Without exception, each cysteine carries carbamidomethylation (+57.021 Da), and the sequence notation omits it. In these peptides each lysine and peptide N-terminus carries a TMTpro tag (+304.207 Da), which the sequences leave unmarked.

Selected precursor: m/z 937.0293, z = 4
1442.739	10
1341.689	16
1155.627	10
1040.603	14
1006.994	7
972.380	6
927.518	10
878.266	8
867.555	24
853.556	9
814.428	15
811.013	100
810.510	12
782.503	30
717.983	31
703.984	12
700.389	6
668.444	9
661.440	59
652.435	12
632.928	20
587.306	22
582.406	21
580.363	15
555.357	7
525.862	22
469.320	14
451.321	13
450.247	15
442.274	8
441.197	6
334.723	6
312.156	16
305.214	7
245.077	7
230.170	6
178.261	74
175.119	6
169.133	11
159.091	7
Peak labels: 175.119 y1+ +R, 450.247 y3+ +FQ, 587.306 y4+ +H, 700.389 y5+ +I, 814.428 y6+ +N, 927.518 y7+ +L, 1040.603 y8+ +L, 1155.627 y9+ +D, 1341.689 y11+ +GE, 1442.739 y12+ +T, 469.320 b3++ +KTV, 525.862 b4++ +L, 582.406 b5++ +L, 632.928 b6++ +T, 661.440 b7++ +G, 717.983 b8++ +L, 782.503 b9++ +E, 811.013 b10++ +G, 867.555 b11++ +I, 652.435 b7-H2O++, 245.077 int DE, 312.156 int PVD, 441.197 int PVDE, 305.214 whole tag
Top candidate: KTVLLTGLEGIPVDEETGEDLLNIHFQR
Confidence: 0.90
Lower-ranked matches: n/a
Modifications: only the fixed ones | Theoretical neutral mass: 3744.0595 Da | Share of listed intensity explained: 70% | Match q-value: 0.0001 | From protein: N-myc-interactor (Nmi, O35309) | Protein positions: 256-283 | Species: Mus musculus | Order taken from the database: K1-V3, P12-E16, G18-E19, F26-Q27

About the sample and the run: Species of origin: Mus musculus. Sample conditions: material: heart. Enzyme: trypsin. The instrument in this experiment was Orbitrap Fusion Lumos; ions were fragmented by HCD.